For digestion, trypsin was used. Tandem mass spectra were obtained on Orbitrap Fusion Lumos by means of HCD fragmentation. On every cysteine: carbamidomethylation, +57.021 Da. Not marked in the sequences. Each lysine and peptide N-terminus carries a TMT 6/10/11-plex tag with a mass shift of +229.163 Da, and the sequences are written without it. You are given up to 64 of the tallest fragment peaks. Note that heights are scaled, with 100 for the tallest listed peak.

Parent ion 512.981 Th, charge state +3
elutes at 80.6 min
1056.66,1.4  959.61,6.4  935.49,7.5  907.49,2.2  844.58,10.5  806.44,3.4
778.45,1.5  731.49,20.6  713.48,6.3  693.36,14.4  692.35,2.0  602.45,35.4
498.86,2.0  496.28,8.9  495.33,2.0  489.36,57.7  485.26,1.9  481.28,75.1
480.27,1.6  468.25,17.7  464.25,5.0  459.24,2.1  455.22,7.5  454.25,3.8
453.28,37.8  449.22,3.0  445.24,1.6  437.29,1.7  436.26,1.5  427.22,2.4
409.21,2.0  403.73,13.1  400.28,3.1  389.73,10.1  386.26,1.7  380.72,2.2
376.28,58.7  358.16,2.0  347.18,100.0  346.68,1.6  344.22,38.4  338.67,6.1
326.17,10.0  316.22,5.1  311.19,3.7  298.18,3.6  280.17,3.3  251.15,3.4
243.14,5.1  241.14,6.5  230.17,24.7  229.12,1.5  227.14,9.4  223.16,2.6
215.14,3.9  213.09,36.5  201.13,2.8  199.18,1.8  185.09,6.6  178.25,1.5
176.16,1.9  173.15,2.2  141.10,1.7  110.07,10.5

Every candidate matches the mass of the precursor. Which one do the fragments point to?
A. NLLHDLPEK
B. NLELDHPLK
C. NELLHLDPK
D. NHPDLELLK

D
Matched b and y fragment ions: 2 for A, 3 for B, 2 for C and 16 for D.

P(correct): 0.99
Fragment matches:
imm. H	110.07
int PD-CO	185.09
int DL-CO	201.13
int PD	213.09
int LE-CO	215.14
int DL	229.12
tag ion	230.17
b2++	241.14
int LE	243.14
a1	316.22
int PDL	326.17
b4-NH3++	338.67
b1	344.22
b4++	347.18
int DLE	358.16
y1	376.28
b5++	403.73
a2	453.28
int PDLE	455.22
b6-H2O++	459.24
b2-NH3	464.25
b6++	468.25
b2	481.28
y2	489.36
y3	602.45
b4	693.36
y4-H2O	713.48
y4	731.49
a5	778.45
b5	806.44
y5	844.58
a6	907.49
b6	935.49
y6	959.61
y7	1056.66